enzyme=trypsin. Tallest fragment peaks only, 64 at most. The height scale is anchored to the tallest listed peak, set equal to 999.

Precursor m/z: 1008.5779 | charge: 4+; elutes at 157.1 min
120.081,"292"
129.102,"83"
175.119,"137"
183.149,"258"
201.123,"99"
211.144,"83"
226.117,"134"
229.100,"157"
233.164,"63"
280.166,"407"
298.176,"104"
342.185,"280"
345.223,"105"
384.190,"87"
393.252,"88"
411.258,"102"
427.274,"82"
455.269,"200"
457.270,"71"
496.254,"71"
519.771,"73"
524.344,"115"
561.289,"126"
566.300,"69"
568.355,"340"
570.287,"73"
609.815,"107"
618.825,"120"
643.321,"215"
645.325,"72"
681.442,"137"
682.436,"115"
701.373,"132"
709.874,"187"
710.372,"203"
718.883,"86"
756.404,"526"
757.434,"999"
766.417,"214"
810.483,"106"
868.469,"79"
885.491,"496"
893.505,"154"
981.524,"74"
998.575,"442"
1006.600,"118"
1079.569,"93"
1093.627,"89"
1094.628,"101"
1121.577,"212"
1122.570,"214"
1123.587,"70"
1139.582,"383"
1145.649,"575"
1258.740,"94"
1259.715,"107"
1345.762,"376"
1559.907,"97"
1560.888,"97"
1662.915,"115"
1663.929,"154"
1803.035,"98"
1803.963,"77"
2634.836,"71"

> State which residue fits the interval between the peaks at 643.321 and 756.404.
Gap of 113.083 observed, consistent with residue mass 113.084 for leucine or isoleucine (L/I).

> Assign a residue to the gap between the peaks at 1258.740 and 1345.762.
Difference 87.022, in line with serine (S) (residue mass 87.032).

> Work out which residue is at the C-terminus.
That is arginine (R).

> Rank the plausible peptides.
SSLAHFLPQGTPISLIPMLIIIETISLFIQPMALAVR - high, 99%

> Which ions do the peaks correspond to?
imm(F) = 120.081 | y1 = 175.119 | LP-CO internal = 183.149 | SL internal = 201.123 | LP internal = 211.144 | PQ internal = 226.117 | PM internal = 229.100 | PIS-H2O internal = 280.166 | PIS internal = 298.176 | IPM internal = 342.185 | y3 = 345.223 | PQGT internal = 384.190 | PISL internal = 411.258 | LIPM internal = 455.269 | b5 = 496.254 | b10++ = 519.771 | PISLI internal = 524.344 | b11-H2O++ = 561.289 | PMLII internal = 568.355 | b11++ = 570.287 | b12-H2O++ = 609.815 | b12++ = 618.825 | b6 = 643.321 | b14-H2O++ = 709.874 | b14-NH3++ = 710.372 | b14++ = 718.883 | b7 = 756.404 | y7 = 757.434 | b15-H2O++ = 766.417 | y8-NH3 = 868.469 | y8 = 885.491 | b9 = 981.524 | y9 = 998.575 | b11-H2O = 1121.577 | b11-NH3 = 1122.570 | b11 = 1139.582 | y10 = 1145.649 | y11 = 1258.740 | y12 = 1345.762 | y14 = 1559.907 | b16 = 1662.915 | b16 isotope = 1663.929

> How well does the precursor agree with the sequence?
The theoretical value, m/z 1008.5765, yields a relative error of +1.4 ppm.

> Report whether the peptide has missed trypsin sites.
No missed sites.

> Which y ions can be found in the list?
y1, y3, y7, y8, y9, y10, y11, y12 and y14.

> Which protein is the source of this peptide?
ATP synthase F(0) complex subunit a (Mtatp6, P00848), residues 123 to 159 (not unique: other genes encoding it, 4).